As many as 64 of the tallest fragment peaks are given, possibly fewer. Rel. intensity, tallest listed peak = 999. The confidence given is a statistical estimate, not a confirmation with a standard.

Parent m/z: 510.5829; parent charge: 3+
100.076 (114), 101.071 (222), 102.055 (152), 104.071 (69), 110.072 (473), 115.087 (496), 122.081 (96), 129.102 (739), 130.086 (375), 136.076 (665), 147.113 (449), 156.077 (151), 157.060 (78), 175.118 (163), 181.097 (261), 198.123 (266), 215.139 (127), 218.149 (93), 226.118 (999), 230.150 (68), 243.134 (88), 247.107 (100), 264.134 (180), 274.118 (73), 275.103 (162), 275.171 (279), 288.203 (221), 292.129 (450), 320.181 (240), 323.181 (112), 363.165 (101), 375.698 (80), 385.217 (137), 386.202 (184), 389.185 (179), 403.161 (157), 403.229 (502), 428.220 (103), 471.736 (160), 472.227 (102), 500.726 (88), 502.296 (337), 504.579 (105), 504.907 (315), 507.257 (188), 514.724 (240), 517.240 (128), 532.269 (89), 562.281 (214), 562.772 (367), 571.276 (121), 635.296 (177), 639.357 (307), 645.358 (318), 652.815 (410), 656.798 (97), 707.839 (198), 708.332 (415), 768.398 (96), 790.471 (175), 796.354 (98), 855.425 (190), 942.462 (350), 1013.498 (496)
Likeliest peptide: PQYQASSEHVQGAK
Confidence: secure, 99%
Not ruled out: none close
Chemical formula: C65H100N20O23
Monoisotopic mass: 1528.7270 Da
Matched intensity: 76%
Bonds covered: 12 of 13
Observed mass: 1528.727 Da
Specificity: one end was not made by the enzyme
Annotation: [(147.113, "y1+"), (218.149, "y2+"), (275.171, "y3+"), (403.229, "y4+"), (502.296, "y5+"), (639.357, "y6+"), (320.181, "y6++"), (768.398, "y7+"), (855.425, "y8+"), (428.220, "y8++"), (942.462, "y9+"), (471.736, "y9++"), (1013.498, "y10+"), (507.257, "y10++"), (652.815, "y12++"), (226.118, "b2+"), (389.185, "b3+"), (517.240, "b4+"), (514.724, "b9++"), (656.798, "b12++"), (129.102, "y1-H2O+"), (130.086, "y1-NH3+"), (385.217, "y4-H2O+"), (386.202, "y4-NH3+"), (375.698, "y7-H2O++"), (562.281, "y11-H2O++"), (562.772, "y11-NH3++"), (707.839, "y13-H2O++"), (708.332, "y13-NH3++"), (198.123, "a2+"), (504.579, "prec-H2O+++"), (504.907, "prec-NH3+++"), (264.134, "internal QY-CO"), (292.129, "internal QY"), (363.165, "internal YQA"), (101.071, "imm(Q)"), (102.055, "imm(E)"), (110.072, "imm(H)"), (136.076, "imm(Y)")]

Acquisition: The analysed material came from Marchantia polymorpha. Conditions of this sample: run type: fraction series; material: thallus with rhizoids; pooled conditions: Tak-1, Tak-2, Mpfer-1, Mpmri-1; extract: strong cation exchange fractionation; fraction: SCX fraction 6. enzyme=trypsin. The instrument was Q Exactive Plus, and the fragmentation method was HCD.